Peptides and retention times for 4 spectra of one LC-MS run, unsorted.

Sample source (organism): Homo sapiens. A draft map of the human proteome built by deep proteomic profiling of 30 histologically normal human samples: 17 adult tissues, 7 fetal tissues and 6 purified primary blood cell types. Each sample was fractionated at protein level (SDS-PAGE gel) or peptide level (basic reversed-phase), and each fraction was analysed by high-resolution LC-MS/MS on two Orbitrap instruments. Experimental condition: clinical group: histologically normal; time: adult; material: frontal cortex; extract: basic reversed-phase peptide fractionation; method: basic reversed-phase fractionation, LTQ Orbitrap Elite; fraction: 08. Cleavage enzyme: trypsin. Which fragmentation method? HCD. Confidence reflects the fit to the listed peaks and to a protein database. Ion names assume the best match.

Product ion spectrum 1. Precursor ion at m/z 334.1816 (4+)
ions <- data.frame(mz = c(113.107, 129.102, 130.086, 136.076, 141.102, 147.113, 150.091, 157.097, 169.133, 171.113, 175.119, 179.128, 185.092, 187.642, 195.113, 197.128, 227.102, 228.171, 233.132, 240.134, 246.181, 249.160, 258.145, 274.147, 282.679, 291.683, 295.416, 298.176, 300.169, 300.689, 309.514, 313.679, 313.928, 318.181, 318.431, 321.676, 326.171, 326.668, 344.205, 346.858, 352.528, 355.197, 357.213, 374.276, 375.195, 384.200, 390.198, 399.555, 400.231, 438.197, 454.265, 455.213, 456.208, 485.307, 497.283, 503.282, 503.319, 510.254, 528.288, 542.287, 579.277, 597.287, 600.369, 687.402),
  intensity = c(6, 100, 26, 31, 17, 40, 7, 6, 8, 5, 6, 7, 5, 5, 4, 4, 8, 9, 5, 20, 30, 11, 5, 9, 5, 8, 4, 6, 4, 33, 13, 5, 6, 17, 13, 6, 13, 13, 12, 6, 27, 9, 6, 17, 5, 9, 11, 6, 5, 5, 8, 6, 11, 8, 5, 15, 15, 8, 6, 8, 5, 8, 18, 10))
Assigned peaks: 147.113 [y1] | 246.181 [y2] | 374.276 [y3] | 187.642 [y3(2+)] | 503.319 [y4] | 600.369 [y5] | 300.689 [y5(2+)] | 687.402 [y6] | 344.205 [y6(2+)] | 129.102 [y1-H2O] | 130.086 [y1-NH3] | 228.171 [y2-H2O] | 179.128 [y3-NH3(2+)] | 485.307 [y4-H2O] | 291.683 [y5-H2O(2+)] | 528.288 [y9-H2O(2+)] | 197.128 [b2-CH4SO] | 326.171 [b3-CH4SO] | 455.213 [b4-CH4SO] | 233.132 [a2] | 318.181 [prec-CH4SO(4+)] | 355.197 [PEK internal] | 357.213 [EKV internal] | 454.265 [PEKV internal] | 318.431 [prec-CH4SO(4+) M+1]
Rank 1: M(+15.99)LEEKSPEKVK (high, 99%)
Recorded at 16.3 min

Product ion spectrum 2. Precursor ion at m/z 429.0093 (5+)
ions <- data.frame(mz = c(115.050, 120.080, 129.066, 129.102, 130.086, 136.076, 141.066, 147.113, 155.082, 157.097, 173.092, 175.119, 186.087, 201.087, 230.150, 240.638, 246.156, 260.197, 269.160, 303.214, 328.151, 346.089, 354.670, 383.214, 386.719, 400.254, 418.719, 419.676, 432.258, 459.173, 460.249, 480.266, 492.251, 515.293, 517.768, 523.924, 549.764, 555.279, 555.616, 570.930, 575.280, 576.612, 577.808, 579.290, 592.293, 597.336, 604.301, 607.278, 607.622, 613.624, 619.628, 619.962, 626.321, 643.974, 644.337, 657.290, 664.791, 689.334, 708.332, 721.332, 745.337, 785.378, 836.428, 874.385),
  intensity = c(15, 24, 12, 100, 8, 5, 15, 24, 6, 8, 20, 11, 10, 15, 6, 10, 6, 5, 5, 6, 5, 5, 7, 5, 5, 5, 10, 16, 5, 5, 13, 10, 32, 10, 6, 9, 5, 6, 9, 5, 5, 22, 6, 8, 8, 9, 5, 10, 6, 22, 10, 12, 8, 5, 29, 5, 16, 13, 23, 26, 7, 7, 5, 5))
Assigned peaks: 147.113 [y1] | 303.214 [y2] | 432.258 [y3] | 579.290 [y4] | 708.332 [y5] | 354.670 [y5(2+)] | 836.428 [y6] | 418.719 [y6(2+)] | 492.251 [y7(2+)] | 549.764 [y8(2+)] | 607.278 [y9(2+)] | 664.791 [y10(2+)] | 721.332 [y11(2+)] | 785.378 [y12(2+)] | 523.924 [y12(3+)] | 576.612 [y14(3+)] | 619.628 [y15(3+)] | 157.097 [b2] | 130.086 [y1-NH3] | 515.293 [y4-CH4SO] | 644.337 [y5-CH4SO] | 386.719 [y6-CH4SO(2+)] | 460.249 [y7-CH4SO(2+)] | 517.768 [y8-CH4SO(2+)] | 575.280 [y9-CH4SO(2+)] | 689.334 [y11-CH4SO(2+)] | 129.102 [a2] | 115.050 [GG internal] | 129.066 [GA internal] | 173.092 [AE-CO internal] | 186.087 [GGA internal] | 201.087 [AE internal] | 230.150 [TK internal] | 346.089 [DDD internal] | 400.254 [GTKL internal] | 459.173 [LDDD internal] | 120.080 [imm. F] | 619.962 [y15(3+) M+1]
Rank 1: VGGAEGTKLDDDFKEM(+15.99)ERK (high, 99%)
Recorded at 32.9 min

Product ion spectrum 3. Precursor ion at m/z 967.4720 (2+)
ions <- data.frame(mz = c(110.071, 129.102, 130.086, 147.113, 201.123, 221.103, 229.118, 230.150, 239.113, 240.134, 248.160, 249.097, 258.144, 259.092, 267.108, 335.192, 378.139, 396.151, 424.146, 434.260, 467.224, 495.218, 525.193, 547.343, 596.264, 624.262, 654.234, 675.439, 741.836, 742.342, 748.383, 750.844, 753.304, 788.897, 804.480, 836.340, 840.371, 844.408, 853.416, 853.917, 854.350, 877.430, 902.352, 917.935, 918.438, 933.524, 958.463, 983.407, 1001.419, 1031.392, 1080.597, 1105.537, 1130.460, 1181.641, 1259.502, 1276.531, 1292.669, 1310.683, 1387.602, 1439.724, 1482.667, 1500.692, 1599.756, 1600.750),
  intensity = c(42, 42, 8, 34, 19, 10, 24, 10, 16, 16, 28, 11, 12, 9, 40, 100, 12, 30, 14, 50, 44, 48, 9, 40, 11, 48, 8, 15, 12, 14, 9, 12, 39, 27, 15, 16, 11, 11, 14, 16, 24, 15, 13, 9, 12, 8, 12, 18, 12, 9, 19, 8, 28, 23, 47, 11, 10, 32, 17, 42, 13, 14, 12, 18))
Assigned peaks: 147.113 [y1] | 248.160 [y2] | 335.192 [y3] | 434.260 [y4] | 547.343 [y5] | 675.439 [y6] | 804.480 [y7] | 933.524 [y8] | 1080.597 [y9] | 1181.641 [y10] | 1310.683 [y11] | 1439.724 [y12] | 788.897 [y13(2+)] | 853.416 [y14(2+)] | 917.935 [y15(2+)] | 229.118 [b2] | 495.218 [b4] | 624.262 [b5] | 753.304 [b6] | 854.350 [b7] | 1001.419 [b8] | 1130.460 [b9] | 1259.502 [b10] | 1387.602 [b11] | 1500.692 [b12] | 750.844 [b12(2+)] | 1599.756 [b13] | 129.102 [y1-H2O] | 130.086 [y1-NH3] | 230.150 [y2-H2O] | 1292.669 [y11-H2O] | 844.408 [y14-H2O(2+)] | 836.340 [b7-H2O] | 983.407 [b8-H2O] | 1482.667 [b12-H2O] | 741.836 [b12-H2O(2+)] | 201.123 [a2] | 467.224 [a4] | 596.264 [a5] | 958.463 [prec-H2O(2+)] | 239.113 [EH-CO internal] | 240.134 [EK-H2O internal] | 249.097 [EH-H2O internal] | 258.144 [EK internal] | 259.092 [EE internal] | 267.108 [EH internal] | 378.139 [EEH-H2O internal] | 396.151 [EEH internal] | 525.193 [EEHE internal] | 110.071 [imm. H] | 742.342 [b12-H2O(2+) M+1] | 853.917 [y14(2+) M+1] | 918.438 [y15(2+) M+1] | 1600.750 [b13 M+1]
Rank 1: VEEHEETFEEKLVSTK (high, 99%)
Recorded at 43.8 min

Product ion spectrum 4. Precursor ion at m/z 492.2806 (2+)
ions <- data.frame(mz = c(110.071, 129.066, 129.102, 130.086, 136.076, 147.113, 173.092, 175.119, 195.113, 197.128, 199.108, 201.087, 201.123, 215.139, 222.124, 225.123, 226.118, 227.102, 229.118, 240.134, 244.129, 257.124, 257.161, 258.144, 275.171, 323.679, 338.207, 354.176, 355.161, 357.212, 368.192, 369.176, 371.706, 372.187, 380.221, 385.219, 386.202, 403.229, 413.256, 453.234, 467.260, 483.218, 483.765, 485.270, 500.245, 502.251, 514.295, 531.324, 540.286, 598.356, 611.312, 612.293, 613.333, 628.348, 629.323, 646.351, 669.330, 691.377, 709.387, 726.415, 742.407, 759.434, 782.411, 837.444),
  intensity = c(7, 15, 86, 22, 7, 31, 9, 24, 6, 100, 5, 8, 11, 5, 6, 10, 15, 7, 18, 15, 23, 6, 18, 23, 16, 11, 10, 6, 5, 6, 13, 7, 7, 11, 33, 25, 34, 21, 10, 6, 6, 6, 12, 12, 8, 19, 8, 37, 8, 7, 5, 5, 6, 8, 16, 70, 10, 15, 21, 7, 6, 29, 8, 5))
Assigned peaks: 147.113 [y1] | 275.171 [y2] | 403.229 [y3] | 531.324 [y4] | 646.351 [y5] | 323.679 [y5(2+)] | 759.434 [y6] | 380.221 [y6(2+)] | 225.123 [b2] | 338.207 [b3] | 453.234 [b4] | 709.387 [b6] | 837.444 [b7] | 129.102 [y1-H2O] | 130.086 [y1-NH3] | 257.161 [y2-H2O] | 258.144 [y2-NH3] | 385.219 [y3-H2O] | 386.202 [y3-NH3] | 514.295 [y4-NH3] | 629.323 [y5-NH3] | 742.407 [y6-NH3] | 371.706 [y6-NH3(2+)] | 691.377 [b6-H2O] | 197.128 [a2] | 483.765 [prec-NH3(2+)] | 201.123 [LD-CO internal] | 229.118 [LD internal] | 244.129 [DK internal] | 257.124 [QQ internal] | 357.212 [LDK internal] | 372.187 [DKQ internal] | 485.270 [LDKQ internal] | 500.245 [DKQQ internal]
Rank 1: (-17.03)-QILDKQQK (high, 99%)
Recorded at 25.8 min